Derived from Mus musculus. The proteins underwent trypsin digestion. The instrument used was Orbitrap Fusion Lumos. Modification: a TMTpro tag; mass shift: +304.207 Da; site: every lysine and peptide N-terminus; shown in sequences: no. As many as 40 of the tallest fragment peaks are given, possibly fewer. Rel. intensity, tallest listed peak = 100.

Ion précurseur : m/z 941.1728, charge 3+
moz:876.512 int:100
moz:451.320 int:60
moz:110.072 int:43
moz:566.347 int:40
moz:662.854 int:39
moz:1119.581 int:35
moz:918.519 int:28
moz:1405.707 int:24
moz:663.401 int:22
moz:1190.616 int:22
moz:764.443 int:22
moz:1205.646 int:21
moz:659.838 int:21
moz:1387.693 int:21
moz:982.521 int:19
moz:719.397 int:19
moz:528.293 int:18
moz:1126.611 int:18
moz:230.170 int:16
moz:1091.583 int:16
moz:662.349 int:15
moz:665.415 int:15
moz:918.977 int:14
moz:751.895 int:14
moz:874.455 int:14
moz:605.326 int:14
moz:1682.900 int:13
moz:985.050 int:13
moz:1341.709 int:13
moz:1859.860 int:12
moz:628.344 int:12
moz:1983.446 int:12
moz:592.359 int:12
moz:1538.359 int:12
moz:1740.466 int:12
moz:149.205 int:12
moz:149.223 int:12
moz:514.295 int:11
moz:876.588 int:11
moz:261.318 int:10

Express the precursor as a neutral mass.
The calculation (m/z − 1.00728) × 3 returns 2820.497 Da.

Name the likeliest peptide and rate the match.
{"SSLATM[+15.9949]AHAQSLVEAQPNVDK": "99%"}

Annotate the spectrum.
y5 (876.512); y1 (451.320); imm. H (110.072); y2 (566.347); b8 (1119.581); b7-64 (918.519); b11 (1405.707); b4 (663.401); b9 (1190.616); b5 (764.443); b10^2+ (659.838); b11-18 (1387.693); b7 (982.521); b9-64 (1126.611); a8 (1091.583); y3 (665.415); b14-64 (1682.900); b11-64 (1341.709); b3 (592.359)

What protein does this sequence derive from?
2-oxoglutarate dehydrogenase complex component E1 (Ogdh, Q60597), residues 102 to 122.

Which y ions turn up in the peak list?
y1, y2, y3 and y5.

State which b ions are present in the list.
b3, b4, b5, b7, b8, b9, b10 and b11.